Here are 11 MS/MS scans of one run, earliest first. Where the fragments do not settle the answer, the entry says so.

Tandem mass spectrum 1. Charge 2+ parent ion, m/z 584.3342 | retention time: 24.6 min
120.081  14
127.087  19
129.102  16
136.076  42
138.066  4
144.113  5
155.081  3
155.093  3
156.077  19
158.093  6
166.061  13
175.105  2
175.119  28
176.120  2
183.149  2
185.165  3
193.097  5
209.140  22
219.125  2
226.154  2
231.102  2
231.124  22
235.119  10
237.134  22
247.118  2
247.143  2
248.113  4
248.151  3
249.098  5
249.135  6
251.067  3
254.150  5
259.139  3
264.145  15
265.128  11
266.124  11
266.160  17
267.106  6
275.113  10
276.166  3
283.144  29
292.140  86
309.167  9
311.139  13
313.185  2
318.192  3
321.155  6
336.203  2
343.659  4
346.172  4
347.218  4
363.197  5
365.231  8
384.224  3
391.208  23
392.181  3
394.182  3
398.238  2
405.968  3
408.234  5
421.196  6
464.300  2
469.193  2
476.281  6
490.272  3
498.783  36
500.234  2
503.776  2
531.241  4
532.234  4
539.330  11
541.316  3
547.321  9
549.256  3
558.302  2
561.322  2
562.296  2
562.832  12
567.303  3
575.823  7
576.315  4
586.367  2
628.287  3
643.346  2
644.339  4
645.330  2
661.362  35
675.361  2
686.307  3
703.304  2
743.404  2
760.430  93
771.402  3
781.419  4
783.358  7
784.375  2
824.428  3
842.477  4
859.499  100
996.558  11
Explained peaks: {"y1": 175.12, "y2": 276.17, "y3": 363.20, "y4": 476.28, "y5": 547.32, "y6": 661.36, "y7": 760.43, "y8": 859.50, "y9": 996.56, "y9++": 498.78, "b2": 309.17, "b3": 408.23, "y1-NH3": 158.09, "y2-NH3": 259.14, "y3-NH3": 346.17, "y6-H2O": 643.35, "y6-NH3": 644.34, "y7-NH3": 743.40, "y8-NH3": 842.48, "b2-NH3": 292.14, "b3-NH3": 391.21, "b4-NH3": 490.27, "b6-NH3": 675.36, "a1": 144.11, "p-NH3++": 575.82, "internal-HV-CO": 209.14, "internal-HV": 237.13, "internal-VVN": 313.19, "internal-HVV": 336.20, "internal-VVNA": 384.22, "internal-VNAL": 398.24}
Peptide candidates:
  K[Carbamyl]HVVNALSTR	moderate, 65%
  [Carbamyl]-KHVVNALSTR	very low, 20%
Protein match: MYG1 protein (PTSG_02147, F2U1C4)

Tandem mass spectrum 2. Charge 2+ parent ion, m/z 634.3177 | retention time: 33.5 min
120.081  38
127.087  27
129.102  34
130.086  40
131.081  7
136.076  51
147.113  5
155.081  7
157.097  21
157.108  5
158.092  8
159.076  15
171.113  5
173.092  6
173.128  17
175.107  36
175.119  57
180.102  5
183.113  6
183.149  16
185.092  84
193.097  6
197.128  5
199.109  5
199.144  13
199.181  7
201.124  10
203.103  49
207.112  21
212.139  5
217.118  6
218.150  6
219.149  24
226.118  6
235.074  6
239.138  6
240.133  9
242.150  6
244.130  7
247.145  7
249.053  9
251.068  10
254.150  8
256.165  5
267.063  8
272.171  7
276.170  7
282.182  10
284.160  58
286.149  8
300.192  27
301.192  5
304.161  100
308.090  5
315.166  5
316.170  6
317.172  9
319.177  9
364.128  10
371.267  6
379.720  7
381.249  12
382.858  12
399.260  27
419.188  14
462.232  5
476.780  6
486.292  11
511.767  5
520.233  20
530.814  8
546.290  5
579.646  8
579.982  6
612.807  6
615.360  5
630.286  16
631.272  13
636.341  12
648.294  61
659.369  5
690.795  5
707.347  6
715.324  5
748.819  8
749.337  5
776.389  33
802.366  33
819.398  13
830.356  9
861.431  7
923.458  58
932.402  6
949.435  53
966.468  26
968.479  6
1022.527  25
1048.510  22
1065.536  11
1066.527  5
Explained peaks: {"y1": 175.12, "y2": 304.16, "y3": 419.19, "y4": 520.23, "y5": 648.29, "y6": 819.40, "y7": 966.47, "y8": 1065.54, "b2": 203.10, "y1-H2O": 157.11, "y1-NH3": 158.09, "y2-H2O": 286.15, "y5-H2O": 630.29, "y5-NH3": 631.27, "y6-NH3": 802.37, "y7-NH3": 949.44, "y8-NH3": 1048.51, "b2-H2O": 185.09, "b3-H2O": 284.16, "a2": 175.11, "internal-TV-CO": 173.13, "internal-TV-H2O": 183.11, "internal-TV": 201.12, "internal-VF-CO": 219.15, "internal-VF": 247.15, "internal-FK[Carbamyl]": 319.18, "immonium F": 120.08}
Peptide candidates:
  TTVFK[Carbamyl]QTDER	high, 90%
Mods: carbamylation on K5; Monoisotopic mass: 1266.6204 Da; Protein match: Proliferation-associated protein 2G4 (PTSG_06665, F2UFN0)

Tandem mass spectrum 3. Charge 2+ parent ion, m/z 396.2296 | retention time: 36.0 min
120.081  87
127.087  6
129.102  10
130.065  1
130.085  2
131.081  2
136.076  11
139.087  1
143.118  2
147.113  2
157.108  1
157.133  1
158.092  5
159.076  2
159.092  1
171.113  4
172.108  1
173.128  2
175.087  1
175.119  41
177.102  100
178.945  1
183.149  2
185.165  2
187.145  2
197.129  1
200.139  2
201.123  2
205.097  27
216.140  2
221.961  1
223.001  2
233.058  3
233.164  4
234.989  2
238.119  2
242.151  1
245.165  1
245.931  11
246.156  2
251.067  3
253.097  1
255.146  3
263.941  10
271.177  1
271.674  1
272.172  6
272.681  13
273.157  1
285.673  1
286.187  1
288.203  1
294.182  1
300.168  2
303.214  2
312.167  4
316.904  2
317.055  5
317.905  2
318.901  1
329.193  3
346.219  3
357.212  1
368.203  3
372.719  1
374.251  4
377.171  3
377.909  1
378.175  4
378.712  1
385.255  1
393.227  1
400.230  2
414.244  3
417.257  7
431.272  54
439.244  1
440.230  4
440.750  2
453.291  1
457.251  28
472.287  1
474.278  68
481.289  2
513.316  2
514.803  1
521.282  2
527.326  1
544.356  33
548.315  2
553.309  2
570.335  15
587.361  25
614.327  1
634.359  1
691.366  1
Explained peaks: {"y1": 175.12, "y2": 346.22, "y3": 417.26, "y4": 474.28, "y5": 587.36, "y5++": 294.18, "b2": 205.10, "y1-H2O": 157.11, "y1-NH3": 158.09, "y2-NH3": 329.19, "y3-NH3": 400.23, "y4-NH3": 457.25, "y5-NH3": 570.34, "y5-NH3++": 285.67, "b3-H2O": 300.17, "a2": 177.10, "internal-LG-CO": 143.12, "internal-LG": 171.11, "internal-LGA": 242.15, "immonium F": 120.08}
Peptide candidates:
  GFLGAK[Carbamyl]R	moderate, 80%

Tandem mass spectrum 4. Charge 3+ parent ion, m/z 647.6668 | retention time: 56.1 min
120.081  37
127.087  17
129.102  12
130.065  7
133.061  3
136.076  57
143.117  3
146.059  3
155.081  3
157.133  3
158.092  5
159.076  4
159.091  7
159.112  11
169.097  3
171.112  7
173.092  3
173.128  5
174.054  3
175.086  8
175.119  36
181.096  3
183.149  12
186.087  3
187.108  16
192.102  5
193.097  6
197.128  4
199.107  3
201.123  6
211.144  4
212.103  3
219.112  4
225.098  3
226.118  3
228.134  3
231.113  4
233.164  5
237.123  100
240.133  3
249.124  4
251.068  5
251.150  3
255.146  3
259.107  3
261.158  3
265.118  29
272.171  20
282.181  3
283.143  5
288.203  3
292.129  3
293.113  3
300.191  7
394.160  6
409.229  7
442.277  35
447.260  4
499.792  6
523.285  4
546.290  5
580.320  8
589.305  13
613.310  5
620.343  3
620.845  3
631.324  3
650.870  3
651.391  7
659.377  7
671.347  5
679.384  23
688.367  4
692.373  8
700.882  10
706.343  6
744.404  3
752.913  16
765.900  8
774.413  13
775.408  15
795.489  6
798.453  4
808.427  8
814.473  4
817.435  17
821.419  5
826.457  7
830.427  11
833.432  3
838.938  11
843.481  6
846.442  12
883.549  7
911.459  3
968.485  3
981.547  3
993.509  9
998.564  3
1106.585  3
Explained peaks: nothing assigned
Peptide candidates: no peptide assigned

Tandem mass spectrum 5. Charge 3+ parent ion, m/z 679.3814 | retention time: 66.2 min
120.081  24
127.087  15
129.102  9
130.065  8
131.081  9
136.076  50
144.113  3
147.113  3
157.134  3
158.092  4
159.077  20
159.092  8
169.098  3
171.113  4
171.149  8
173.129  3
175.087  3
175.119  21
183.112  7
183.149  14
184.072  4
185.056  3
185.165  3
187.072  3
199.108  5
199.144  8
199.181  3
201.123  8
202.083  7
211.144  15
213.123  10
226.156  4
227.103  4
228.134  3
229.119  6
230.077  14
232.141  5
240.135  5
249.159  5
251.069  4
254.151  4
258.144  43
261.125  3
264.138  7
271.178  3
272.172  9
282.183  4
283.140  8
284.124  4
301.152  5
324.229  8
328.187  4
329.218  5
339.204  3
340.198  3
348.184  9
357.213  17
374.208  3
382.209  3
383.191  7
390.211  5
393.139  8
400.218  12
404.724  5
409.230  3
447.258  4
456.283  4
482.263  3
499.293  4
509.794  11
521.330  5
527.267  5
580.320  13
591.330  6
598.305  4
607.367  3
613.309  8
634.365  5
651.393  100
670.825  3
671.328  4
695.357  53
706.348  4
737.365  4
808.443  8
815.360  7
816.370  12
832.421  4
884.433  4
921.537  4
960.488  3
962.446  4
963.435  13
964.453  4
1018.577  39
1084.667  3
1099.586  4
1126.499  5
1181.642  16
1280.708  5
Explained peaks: {"y1": 175.12, "y2": 232.14, "y4": 390.21, "y5": 527.27, "y5++": 264.14, "y6": 598.31, "y7": 695.36, "y7++": 348.18, "y8": 808.44, "y8++": 404.72, "y9": 921.54, "y10": 1018.58, "y10++": 509.79, "y11": 1181.64, "y11++": 591.33, "y12": 1280.71, "b2": 159.08, "b3": 258.14, "b4": 357.21, "b5": 456.28, "y1-NH3": 158.09, "b3-H2O": 240.14, "b4-H2O": 339.20, "a2": 131.08, "a4": 329.22, "internal-LPA": 282.18, "internal-PLL": 324.23, "internal-VVE": 328.19, "internal-YPL": 374.21, "internal-VEK[Carbamyl]-H2O": 382.21, "internal-VEK[Carbamyl]": 400.22, "immonium Y": 136.08}
Peptide candidates:
  SAVVVEK[Carbamyl]VYPLLPAHASGR	high, 90%
Mods: carbamylation on K7; Monoisotopic mass: 2035.1215 Da; Protein match: PDZ domain-containing protein (PTSG_01624, F2TYH2)

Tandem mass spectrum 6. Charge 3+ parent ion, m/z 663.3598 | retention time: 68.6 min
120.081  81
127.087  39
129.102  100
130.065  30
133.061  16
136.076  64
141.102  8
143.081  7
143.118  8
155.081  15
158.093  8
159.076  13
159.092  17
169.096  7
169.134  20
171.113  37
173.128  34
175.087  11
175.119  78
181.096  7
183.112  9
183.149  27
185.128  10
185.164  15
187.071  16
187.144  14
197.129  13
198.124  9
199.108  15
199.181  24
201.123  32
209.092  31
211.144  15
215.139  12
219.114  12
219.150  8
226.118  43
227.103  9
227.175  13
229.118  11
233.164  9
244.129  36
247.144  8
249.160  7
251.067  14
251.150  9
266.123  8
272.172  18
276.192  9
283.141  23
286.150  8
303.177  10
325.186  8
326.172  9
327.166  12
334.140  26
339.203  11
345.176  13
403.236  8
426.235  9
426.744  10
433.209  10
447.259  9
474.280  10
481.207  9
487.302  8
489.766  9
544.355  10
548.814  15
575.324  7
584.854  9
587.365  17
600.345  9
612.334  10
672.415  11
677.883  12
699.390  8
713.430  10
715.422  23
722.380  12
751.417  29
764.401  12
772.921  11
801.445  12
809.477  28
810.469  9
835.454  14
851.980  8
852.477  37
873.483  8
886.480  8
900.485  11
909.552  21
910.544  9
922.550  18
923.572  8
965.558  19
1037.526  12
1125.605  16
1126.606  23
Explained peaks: {"y1": 175.12, "y2": 303.18, "y3": 474.28, "y4": 587.37, "y5": 715.42, "y6": 852.48, "y6++": 426.74, "y7": 965.56, "y11++": 699.39, "y12++": 772.92, "b2": 244.13, "b3": 345.18, "y1-NH3": 158.09, "y2-NH3": 286.15, "y6-NH3": 835.45, "y12-NH3++": 764.40, "b2-H2O": 226.12, "b2-NH3": 227.10, "b3-H2O": 327.17, "b4-H2O": 426.24, "internal-FGE": 334.14, "internal-VFGE": 433.21, "internal-FGEF": 481.21, "immonium F": 120.08}
Peptide candidates:
  DKTVFGEFVIHQLK[Carbamyl]QR	high, 90%
Mods: carbamylation on K14; Monoisotopic mass: 1987.0639 Da; Protein match: poly(ADP-ribose) glycohydrolase (PTSG_01037, F2TY78)

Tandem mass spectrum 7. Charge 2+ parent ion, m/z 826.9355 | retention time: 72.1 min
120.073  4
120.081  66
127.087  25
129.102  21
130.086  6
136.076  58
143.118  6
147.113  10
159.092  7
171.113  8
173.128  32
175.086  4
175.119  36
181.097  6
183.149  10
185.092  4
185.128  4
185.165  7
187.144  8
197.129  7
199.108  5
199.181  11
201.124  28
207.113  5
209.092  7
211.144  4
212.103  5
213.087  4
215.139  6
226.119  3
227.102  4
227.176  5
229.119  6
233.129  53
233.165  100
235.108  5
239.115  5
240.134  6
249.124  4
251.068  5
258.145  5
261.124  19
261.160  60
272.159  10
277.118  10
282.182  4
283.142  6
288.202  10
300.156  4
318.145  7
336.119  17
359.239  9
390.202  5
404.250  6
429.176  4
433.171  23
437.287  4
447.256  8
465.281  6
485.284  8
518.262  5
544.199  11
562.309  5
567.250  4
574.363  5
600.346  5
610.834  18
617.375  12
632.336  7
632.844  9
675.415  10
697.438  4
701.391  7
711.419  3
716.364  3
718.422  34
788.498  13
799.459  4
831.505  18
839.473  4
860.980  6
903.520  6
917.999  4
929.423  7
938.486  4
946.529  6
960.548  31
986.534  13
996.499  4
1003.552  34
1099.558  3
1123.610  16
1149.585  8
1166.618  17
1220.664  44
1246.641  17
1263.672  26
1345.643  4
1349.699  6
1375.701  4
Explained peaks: {"y1": 175.12, "y2": 288.20, "y3": 359.24, "y5": 617.38, "y6": 718.42, "y7": 831.51, "y8": 946.53, "y9": 1003.55, "y10": 1166.62, "y11": 1263.67, "y11++": 632.34, "b2": 261.16, "b3": 390.20, "y5-NH3": 600.35, "y6-NH3": 701.39, "y9-NH3": 986.53, "y10-NH3": 1149.59, "y11-NH3": 1246.64, "a2": 233.17, "internal-AL": 185.13, "internal-IT-CO": 187.14, "internal-IT-H2O": 197.13, "internal-EP-CO": 199.11, "internal-DI-CO": 201.12, "internal-EP-H2O": 209.09, "internal-IT": 215.14, "internal-EP": 227.10, "internal-DI": 229.12, "internal-PY-CO": 233.13, "internal-FE-CO": 249.12, "internal-PY": 261.12, "internal-FE": 277.12, "internal-PYG": 318.15, "internal-YGD": 336.12, "internal-PYGD": 433.17, "immonium F": 120.08, "immonium Y": 136.08, "y11++ isotope": 632.84}
Peptide candidates:
  LFEPYGDITSK[Carbamyl]ALR	high, 90%
Mods: carbamylation on K11; Monoisotopic mass: 1651.8570 Da

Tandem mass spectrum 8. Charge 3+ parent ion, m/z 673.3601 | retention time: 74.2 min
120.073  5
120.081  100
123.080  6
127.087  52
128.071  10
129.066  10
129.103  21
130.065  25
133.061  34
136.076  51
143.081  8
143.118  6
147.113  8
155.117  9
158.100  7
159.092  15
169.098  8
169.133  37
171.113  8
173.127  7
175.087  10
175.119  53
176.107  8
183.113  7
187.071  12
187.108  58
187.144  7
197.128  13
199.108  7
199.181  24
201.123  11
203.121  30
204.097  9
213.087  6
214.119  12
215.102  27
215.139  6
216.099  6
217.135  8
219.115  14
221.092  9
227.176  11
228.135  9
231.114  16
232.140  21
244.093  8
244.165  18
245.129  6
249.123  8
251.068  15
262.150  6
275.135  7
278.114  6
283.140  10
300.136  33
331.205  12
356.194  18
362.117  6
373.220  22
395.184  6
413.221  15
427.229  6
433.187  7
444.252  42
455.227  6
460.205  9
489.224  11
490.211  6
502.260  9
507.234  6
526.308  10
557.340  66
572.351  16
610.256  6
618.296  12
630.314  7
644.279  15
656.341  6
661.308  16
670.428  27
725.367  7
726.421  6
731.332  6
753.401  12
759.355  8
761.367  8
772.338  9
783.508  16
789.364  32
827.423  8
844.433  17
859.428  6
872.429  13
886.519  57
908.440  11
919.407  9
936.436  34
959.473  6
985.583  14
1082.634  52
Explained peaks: {"y1": 175.12, "y3": 373.22, "y4": 444.25, "y5": 557.34, "y6": 670.43, "y7": 783.51, "y8": 886.52, "y9": 985.58, "y10": 1082.63, "b3": 433.19, "b4": 490.21, "b5": 661.31, "b6": 789.36, "b6++": 395.18, "b7": 936.44, "b10++": 618.30, "y3-NH3": 356.19, "y4-NH3": 427.23, "y4-NH3++": 214.12, "b5-NH3": 644.28, "b6-CH4SO": 725.37, "b6-NH3": 772.34, "b7-NH3": 919.41, "b7-NH3++": 460.21, "a6": 761.37, "a7": 908.44, "internal-PVC": 300.14, "internal-PVCL": 413.22, "internal-PVCLI": 526.31, "immonium F": 120.08}
Peptide candidates:
  RM[+15.9949]EGK[+43.0058]QFPVCLILAPTR	low, 40%

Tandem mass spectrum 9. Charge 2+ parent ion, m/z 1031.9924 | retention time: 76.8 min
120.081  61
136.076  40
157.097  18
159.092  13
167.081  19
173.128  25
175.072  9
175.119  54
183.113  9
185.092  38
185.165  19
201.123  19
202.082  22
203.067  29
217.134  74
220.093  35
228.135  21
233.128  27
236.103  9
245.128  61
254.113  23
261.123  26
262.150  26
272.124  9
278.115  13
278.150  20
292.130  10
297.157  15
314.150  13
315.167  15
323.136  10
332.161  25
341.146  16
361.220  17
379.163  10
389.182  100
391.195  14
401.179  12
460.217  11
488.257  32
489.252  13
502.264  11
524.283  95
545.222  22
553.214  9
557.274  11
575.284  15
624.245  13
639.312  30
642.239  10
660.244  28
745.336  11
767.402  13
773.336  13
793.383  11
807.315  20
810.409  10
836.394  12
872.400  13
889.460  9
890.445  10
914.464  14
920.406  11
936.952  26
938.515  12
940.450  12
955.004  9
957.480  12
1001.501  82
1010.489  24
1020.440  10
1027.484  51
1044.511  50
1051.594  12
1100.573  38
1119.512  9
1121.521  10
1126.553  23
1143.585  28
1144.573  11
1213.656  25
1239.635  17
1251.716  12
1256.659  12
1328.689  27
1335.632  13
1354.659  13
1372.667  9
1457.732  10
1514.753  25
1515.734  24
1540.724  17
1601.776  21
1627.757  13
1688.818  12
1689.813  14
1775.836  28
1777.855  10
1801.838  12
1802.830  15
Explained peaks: nothing assigned
Peptide candidates: no reliable match

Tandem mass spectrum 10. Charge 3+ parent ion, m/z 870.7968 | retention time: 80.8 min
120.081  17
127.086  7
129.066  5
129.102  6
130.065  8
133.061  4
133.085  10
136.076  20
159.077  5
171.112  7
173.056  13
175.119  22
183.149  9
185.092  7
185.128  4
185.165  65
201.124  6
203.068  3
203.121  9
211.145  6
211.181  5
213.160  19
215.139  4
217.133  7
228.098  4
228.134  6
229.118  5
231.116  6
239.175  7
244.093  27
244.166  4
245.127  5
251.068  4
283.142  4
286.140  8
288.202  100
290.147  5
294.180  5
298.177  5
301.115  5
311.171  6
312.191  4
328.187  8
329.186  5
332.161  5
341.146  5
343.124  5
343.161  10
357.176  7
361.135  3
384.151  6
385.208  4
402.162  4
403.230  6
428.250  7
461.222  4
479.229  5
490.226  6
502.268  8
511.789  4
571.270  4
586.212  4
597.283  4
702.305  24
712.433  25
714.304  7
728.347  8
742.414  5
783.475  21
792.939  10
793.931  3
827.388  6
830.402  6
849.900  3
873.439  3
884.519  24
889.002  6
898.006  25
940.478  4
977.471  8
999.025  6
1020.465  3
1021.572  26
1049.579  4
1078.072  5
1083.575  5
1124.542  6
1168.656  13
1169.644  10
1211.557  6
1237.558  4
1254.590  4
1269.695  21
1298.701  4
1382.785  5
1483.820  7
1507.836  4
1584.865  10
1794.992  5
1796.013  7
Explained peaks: {"y1": 175.12, "y2": 288.20, "y3": 403.23, "y6": 712.43, "y7": 783.48, "y8": 884.52, "y9": 1021.57, "y10": 1168.66, "y11": 1269.70, "y12": 1382.79, "y13": 1483.82, "y13++": 742.41, "y14": 1584.87, "y14++": 792.94, "y16": 1794.99, "y16++": 898.01, "y18++": 999.03, "y20++": 1078.07, "b2": 213.16, "b3": 328.19, "b4": 385.21, "y16-H2O++": 889.00, "b7-NH3": 597.28, "a2": 185.17, "internal-GA": 129.07, "internal-GT": 159.08, "internal-N[Deamidated]G": 173.06, "internal-PI-CO": 183.15, "internal-LN[Deamidated]-CO": 201.12, "internal-SD": 203.07, "internal-PI": 211.15, "internal-IT": 215.14, "internal-LN[Deamidated]": 229.12, "internal-N[Deamidated]GA": 244.09, "internal-LN[Deamidated]G": 286.14, "internal-PIT-H2O": 294.18, "internal-N[Deamidated]GAG": 301.12, "internal-PIT": 312.19, "internal-LN[Deamidated]GA": 357.18, "internal-GTSD": 361.14, "immonium F": 120.08}
Peptide candidates:
  VLN[Deamidated]GAGTSDPITTLTFHTAPIVDIR	high, 90%
Mods: deamidation on N3; Monoisotopic mass: 2609.3701 Da; Protein match: peptidylprolyl isomerase (PTSG_10832, F2URI0)

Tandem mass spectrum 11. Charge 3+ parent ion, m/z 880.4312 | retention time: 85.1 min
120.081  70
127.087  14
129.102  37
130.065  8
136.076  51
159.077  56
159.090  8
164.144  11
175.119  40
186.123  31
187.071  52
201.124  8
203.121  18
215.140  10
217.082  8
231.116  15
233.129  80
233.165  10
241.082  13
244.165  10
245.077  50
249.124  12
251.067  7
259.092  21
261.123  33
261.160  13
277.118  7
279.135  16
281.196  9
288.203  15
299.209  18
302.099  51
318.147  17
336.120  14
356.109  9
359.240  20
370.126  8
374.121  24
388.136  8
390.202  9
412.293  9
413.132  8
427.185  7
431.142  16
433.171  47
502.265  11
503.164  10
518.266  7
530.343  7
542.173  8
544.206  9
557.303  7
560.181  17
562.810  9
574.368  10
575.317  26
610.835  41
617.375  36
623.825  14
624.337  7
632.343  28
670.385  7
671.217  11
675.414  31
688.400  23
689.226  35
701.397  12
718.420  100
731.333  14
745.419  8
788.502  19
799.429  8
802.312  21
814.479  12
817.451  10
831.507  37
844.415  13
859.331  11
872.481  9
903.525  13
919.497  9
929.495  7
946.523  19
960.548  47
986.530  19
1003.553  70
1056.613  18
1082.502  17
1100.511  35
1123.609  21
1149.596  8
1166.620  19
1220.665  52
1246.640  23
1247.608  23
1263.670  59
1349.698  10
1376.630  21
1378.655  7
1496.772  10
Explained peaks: {"y1": 175.12, "y2": 288.20, "y3": 359.24, "y4": 530.34, "y5": 617.38, "y6": 718.42, "y7": 831.51, "y8": 946.52, "y9": 1003.55, "y10": 1166.62, "y11": 1263.67, "y11++": 632.34, "y16++": 919.50, "b2": 187.07, "b3": 302.10, "b4": 431.14, "b5": 560.18, "b6": 689.23, "b7": 802.31, "b8": 859.33, "b10": 1100.51, "b12": 1376.63, "y6-NH3": 701.40, "y7-NH3": 814.48, "y9-NH3": 986.53, "y10-NH3": 1149.60, "y11-NH3": 1246.64, "y11-NH3++": 623.83, "b4-H2O": 413.13, "b5-H2O": 542.17, "b6-H2O": 671.22, "b10-H2O": 1082.50, "a2": 159.08, "internal-GK": 186.12, "internal-IT": 215.14, "internal-DE-CO": 217.08, "internal-PY-CO": 233.13, "internal-LF-CO": 233.17, "internal-EE-H2O": 241.08, "internal-DE": 245.08, "internal-FE-CO": 249.12, "internal-EE": 259.09, "internal-PY": 261.12, "internal-LF": 261.16, "internal-FE": 277.12, "internal-LGK": 299.21, "internal-PYG": 318.15, "internal-YGD": 336.12, "internal-DEE-H2O": 356.11, "internal-EEE-H2O": 370.13, "internal-DEE": 374.12, "internal-EEE": 388.14, "internal-LFE": 390.20, "internal-LGKL": 412.29, "internal-PYGD": 433.17, "internal-DEEE": 503.16, "immonium F": 120.08, "immonium Y": 136.08}
Peptide candidates:
  DADEEELGKLFEPYGDITSK[Carbamyl]ALR	high, 90%
Mods: carbamylation on K20; Monoisotopic mass: 2638.2762 Da

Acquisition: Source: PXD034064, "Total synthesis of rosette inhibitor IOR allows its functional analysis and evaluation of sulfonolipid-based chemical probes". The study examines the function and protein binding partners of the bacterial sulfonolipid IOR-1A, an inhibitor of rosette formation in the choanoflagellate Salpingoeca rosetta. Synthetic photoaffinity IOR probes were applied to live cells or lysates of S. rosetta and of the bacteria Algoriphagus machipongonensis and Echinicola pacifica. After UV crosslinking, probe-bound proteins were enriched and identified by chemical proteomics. Proteolysis was carried out with trypsin.